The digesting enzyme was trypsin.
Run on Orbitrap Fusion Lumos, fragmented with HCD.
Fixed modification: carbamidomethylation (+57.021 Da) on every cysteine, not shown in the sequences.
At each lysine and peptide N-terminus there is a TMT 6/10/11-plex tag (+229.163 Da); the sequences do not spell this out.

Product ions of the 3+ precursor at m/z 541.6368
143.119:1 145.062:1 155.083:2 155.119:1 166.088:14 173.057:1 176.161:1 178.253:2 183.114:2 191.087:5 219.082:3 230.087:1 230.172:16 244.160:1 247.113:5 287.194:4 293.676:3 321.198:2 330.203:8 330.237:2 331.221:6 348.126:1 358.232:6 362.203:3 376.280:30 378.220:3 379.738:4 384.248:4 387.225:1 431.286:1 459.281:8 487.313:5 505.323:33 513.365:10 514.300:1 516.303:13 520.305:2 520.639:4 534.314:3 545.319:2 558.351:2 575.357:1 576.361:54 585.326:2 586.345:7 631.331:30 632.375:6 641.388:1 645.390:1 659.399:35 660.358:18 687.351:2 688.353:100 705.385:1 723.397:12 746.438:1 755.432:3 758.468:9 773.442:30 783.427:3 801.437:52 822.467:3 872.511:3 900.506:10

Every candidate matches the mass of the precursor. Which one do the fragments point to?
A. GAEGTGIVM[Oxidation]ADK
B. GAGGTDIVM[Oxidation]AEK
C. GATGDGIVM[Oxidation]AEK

Which one? C, GATGDGIVM[Oxidation]AEK. The matched b and y ions number 3 for A, 11 for B and 14 for C.

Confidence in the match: firm
Ions assigned: 688.35: b6 | 576.36: y3 | 801.44: b7 | 659.40: y4-CH4SO | 505.32: y2 | 376.28: y1 | 631.33: b5 | 773.44: a7 | 660.36: a6 | 230.17: intact tag | 516.30: b4 | 723.40: y4 | 900.51: b8 | 758.47: y5-CH4SO | 330.20: y4-CH4SO²⁺ | 459.28: b3 | 358.23: b2 | 191.09: int M[Oxidation]A-CO | 247.11: int VM[Oxidation] | 487.31: y2-H2O | 287.19: b1 | 219.08: int M[Oxidation]A | 362.20: y4²⁺ | 872.51: a8 | 822.47: y5 | 783.43: b7-H2O | 558.35: y3-H2O | 330.24: a2 | 520.31: precursor-CH4SO³⁺ | 173.06: int GD | 244.16: y2-H2O²⁺ | 348.13: int M[Oxidation]AE | 431.29: a3 | 145.06: int GD-CO | 705.39: y4-H2O